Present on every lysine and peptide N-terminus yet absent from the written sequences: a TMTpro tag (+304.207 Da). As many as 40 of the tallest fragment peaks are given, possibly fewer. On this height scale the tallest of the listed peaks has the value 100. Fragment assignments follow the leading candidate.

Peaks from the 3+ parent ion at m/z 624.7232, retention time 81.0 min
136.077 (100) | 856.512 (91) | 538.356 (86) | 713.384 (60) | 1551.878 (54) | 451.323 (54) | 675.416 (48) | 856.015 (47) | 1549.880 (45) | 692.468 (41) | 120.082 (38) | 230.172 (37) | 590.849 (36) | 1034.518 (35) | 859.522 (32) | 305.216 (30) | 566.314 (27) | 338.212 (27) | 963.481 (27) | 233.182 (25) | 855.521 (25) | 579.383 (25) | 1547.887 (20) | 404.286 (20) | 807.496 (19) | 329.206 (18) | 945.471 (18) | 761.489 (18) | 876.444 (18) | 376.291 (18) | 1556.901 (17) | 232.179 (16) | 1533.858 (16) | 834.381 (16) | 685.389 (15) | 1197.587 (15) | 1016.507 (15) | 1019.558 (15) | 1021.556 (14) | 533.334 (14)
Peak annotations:
y1 +K 451.323
y2 +Q 579.383
y3 +I 692.468
y4 +D 807.496
b1 +V 404.286
b4++ +NKD 533.334
b5++ +D 590.849
a1 376.291
tag ion 305.216
Best candidate: VNKDDIQK
Estimated probability: 99%
Not ruled out: none found
Molecular formula: C64[13C]21H145N15[15N]6O24; Matched intensity: 20%; Bond coverage: 5 of 7; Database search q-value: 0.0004

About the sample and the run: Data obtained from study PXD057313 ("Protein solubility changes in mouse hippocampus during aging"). Species sampled: Mus musculus. Enzymatic digestion was performed using trypsin. Fragmentation: HCD; instrument: Orbitrap Exploris 480.